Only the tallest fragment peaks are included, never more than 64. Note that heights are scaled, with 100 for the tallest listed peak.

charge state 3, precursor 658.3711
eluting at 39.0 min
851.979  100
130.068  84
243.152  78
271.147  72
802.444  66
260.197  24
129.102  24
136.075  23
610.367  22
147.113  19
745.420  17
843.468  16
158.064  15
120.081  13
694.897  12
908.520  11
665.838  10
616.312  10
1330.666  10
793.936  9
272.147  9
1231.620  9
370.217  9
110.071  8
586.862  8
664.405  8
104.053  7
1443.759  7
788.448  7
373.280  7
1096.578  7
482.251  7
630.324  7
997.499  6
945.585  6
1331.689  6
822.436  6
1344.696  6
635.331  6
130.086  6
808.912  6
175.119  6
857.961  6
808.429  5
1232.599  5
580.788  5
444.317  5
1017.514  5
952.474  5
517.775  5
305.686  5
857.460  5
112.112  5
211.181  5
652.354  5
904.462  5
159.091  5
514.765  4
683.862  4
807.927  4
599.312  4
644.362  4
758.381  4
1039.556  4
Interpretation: (+26)-MLVNTTDRAPALGYAILK, probability 0.85
Mass error: +5.0 ppm
Explained intensity: 72%
Source protein: Uncharacterized protein (Amuc_1656, B2UM31)
Species: Akkermansia muciniphila
Precursor neutral mass: 1972.091 Da
Fragment matches: 851.979 [y16++], 130.068 [a1], 243.152 [a2], 271.147 [b2], 802.444 [y15++], 260.197 [y2], 129.102 [y1-H2O], 136.075 [imm Y], 147.113 [y1], 745.420 [y14++], 843.468 [y16-NH3++], 158.064 [b1], 694.897 [y13++], 908.520 [y17++], 793.936 [y15-NH3++], 370.217 [b3], 586.862 [y11++], 664.405 [y6], 104.053 [imm M], 373.280 [y3], 945.585 [y9], 130.086 [y1-NH3], 857.961 [b16++ 13C], 444.317 [y4], 857.460 [b16++], 514.765 [b9++], 683.862 [b13++]

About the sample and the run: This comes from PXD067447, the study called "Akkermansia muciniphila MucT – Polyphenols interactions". The sample originates from Akkermansia muciniphila ATCC BAA-835. Conditions of this sample: strain: MucT (ATCC BAA-835); material: cells; medium: basal medium; treatment: vehicle control; time: 21 h. Cleaved with trypsin. Acquisition: HCD on Orbitrap Exploris 480.